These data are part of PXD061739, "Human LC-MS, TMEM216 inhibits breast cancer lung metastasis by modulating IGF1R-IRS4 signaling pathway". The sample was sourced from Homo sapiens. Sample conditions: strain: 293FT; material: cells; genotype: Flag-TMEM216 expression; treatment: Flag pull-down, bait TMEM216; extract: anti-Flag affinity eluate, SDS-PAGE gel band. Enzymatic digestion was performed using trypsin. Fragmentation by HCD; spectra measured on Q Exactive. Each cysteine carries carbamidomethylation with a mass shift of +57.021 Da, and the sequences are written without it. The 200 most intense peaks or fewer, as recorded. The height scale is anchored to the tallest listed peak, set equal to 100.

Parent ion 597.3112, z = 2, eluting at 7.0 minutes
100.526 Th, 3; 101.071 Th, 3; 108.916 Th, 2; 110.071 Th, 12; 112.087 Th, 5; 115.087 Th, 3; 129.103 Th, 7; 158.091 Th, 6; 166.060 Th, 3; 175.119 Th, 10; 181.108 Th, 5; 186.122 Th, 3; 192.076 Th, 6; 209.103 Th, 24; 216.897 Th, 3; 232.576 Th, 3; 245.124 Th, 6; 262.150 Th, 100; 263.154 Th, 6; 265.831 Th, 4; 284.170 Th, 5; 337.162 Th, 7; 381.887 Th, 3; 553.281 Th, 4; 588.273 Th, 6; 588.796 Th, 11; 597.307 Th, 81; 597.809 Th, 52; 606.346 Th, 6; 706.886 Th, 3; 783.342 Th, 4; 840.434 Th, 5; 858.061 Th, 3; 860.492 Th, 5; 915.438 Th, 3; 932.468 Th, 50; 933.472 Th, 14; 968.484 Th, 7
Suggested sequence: AHQLRPNDSR
Est. probability: 0.99
Modifications: none
Elemental formula: C48H80N20O16
Calculated monoisotopic mass: 1192.6061 Da
Error: +1.4 ppm
Intensity explained: 88%
Cleavages seen: 5 of 9
From protein: Cell division cycle protein 23 homolog (CDC23, Q9UJX2)
Location: 425-434
Taxon: Homo sapiens
Measured neutral mass: 1192.608 Da
Stretches of unproven order: A1-H2, L4-R5, P6-D8
Identified fragments:
101.071	imm(Q)
110.071	imm(H)
112.087	imm(R-NH3)
158.091	y1-NH3
175.119	y1
181.108	a2
209.103	b2
245.124	y2-NH3
262.150	y2
263.154	y2 13C
337.162	b3
553.281	y9-NH3++
588.273	y5
588.796	p-NH3++
597.307	p++
597.809	p++ 13C
606.346	b5
840.434	y7-NH3
915.438	b8-NH3
932.468	b8
933.472	b8 13C
968.484	y8-NH3